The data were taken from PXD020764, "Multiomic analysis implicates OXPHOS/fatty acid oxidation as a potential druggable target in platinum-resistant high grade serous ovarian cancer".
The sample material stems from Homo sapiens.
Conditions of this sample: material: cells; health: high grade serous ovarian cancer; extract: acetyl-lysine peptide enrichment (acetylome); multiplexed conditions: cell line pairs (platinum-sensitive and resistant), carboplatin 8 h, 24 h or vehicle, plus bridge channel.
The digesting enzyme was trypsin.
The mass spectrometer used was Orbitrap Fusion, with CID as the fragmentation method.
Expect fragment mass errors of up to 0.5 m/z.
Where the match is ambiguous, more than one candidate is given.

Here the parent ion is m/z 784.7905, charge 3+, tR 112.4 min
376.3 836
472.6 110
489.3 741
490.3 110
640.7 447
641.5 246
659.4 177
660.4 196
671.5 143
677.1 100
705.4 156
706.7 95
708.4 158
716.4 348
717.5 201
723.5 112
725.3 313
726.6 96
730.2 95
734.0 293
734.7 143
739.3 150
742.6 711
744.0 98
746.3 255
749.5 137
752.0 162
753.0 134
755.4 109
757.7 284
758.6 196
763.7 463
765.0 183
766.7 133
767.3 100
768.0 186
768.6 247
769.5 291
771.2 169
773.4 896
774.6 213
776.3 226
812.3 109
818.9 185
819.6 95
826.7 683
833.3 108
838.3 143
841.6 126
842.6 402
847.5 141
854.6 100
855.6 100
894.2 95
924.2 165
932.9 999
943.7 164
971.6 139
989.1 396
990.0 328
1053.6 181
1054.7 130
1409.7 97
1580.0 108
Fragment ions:
- b16++, 932.9
- y5+, 773.4
- y1+, 376.3
- y2+, 489.3
- b10++, 640.7
- b17++, 989.1
- y4+, 716.4
- b12++, 734.0
- y12++, 757.7
- y5+ isotope, 774.6
- y4+ isotope, 717.5
- b14++, 818.9
- b8+, 1053.6
- y3+, 659.4
- y7+, 943.7
- b11++, 705.4
- b4+, 671.5
- b15++, 847.5
- y14++, 841.6
- y2+ isotope, 490.3
- b13+, 1580.0
- b11+, 1409.7
Potential peptides:
#1 [TMT6plex]-VNVEAPDVNLEGLGGK[Acetyl]LK[TMT6plex] 99%
Mods: a TMT 6/10/11-plex tag on the N-terminus, acetylation on K16 and a TMT 6/10/11-plex tag on K18; Calculated monoisotopic mass: 2351.3466 Da; Bonds covered: 11 of 17; Protein match: Neuroblast differentiation-associated protein AHNAK (AHNAK, Q09666); Residues: 664-681; Species: Homo sapiens